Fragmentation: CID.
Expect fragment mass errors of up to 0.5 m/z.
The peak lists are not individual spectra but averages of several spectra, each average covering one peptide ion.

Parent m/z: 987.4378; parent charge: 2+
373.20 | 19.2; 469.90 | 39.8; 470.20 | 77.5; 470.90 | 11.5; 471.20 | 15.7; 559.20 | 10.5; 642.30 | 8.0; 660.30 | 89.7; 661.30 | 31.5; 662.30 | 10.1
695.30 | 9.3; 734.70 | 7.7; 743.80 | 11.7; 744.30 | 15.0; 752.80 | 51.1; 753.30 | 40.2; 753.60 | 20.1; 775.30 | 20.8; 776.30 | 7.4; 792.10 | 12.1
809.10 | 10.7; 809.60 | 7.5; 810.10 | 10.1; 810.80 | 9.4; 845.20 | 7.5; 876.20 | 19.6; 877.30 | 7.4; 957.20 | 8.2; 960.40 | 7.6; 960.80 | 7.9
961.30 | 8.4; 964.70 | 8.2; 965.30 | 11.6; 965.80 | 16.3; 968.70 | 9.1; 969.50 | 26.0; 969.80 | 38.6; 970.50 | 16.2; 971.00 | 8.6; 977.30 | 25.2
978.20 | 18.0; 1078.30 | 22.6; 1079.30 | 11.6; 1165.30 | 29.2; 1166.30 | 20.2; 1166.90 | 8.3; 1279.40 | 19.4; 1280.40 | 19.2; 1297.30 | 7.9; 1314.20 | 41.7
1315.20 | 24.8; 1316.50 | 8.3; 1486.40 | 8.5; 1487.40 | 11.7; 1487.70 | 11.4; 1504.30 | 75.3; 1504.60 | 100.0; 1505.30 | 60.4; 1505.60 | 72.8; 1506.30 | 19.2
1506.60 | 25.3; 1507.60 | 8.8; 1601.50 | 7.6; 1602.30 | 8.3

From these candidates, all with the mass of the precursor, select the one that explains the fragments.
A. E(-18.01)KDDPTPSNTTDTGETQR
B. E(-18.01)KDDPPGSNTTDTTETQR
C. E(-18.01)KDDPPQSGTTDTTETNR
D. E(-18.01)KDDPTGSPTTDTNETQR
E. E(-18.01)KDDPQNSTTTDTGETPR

Answer: E (E(-18.01)KDDPQNSTTTDTGETPR). b and y ion matches: 5 for A, 5 for B, 5 for C, 5 for D and 17 for E.

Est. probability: 99%
Fragment matches: y3 (373.20), b4 (470.20), y5 (559.20), y6-H2O (642.30), y6 (660.30), y6 M+1 (661.30), b6 or y13-H2O(2+) (695.30), y14(2+) (752.80), y7 (775.30), y7 M+1 (776.30), b7-NH3 (792.10), b7 (809.10), y8 (876.20), y8 M+1 (877.30), y9-NH3 (960.40), y9 (977.30), y10 (1078.30), y10 M+1 (1079.30), y11 (1165.30), y11 M+1 (1166.30), y12 (1279.40), y12 M+1 (1280.40), b12-NH3 (1297.30), b12 (1314.20), b12 M+1 (1315.20), y14-NH3 (1487.40), y14 (1504.60)